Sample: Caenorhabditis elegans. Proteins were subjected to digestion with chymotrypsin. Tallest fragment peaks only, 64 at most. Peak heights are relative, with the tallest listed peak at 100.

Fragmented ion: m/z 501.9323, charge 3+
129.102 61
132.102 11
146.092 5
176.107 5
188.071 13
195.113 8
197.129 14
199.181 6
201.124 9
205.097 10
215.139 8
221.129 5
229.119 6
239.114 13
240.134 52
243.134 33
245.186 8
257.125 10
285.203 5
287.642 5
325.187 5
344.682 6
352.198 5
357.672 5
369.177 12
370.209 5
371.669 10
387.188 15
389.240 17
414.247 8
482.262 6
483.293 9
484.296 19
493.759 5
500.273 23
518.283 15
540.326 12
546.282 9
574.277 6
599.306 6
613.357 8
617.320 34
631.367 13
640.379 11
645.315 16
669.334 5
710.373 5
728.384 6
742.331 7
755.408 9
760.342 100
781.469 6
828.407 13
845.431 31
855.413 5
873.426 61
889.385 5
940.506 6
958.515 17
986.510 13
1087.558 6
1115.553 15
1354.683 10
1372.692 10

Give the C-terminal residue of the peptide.
Leucine or isoleucine, L/I.

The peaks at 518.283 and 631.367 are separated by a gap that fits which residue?
The separation is 113.084, consistent with leucine or isoleucine (L/I) at residue mass 113.084.

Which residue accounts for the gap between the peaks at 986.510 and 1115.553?
Measured gap 129.043 versus residue mass 129.043: a match to glutamate (E).

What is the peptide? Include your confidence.
RKEC(cam)ADLIEKEL
Probability correct: 0.99

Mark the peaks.
132.10: y1; 201.12: int. DL-CO; 229.12: int. DL; 243.13: y2-H2O; 285.20: b2; 287.64: b4^2+; 369.18: int. EKE-H2O; 371.67: b6-H2O^2+; 387.19: int. EKE; 389.24: y3; 414.25: b3; 493.76: b8^2+; 500.27: y4-H2O; 518.28: y4; 546.28: a4; 574.28: b4; 613.36: y5-H2O; 617.32: a5; 631.37: y5; 645.32: b5; 742.33: b6-H2O; 760.34: b6; 845.43: a7; 855.41: b7-H2O; 873.43: b7; 958.52: a8; 986.51: b8; 1087.56: a9; 1115.55: b9; 1354.68: b11-H2O; 1372.69: b11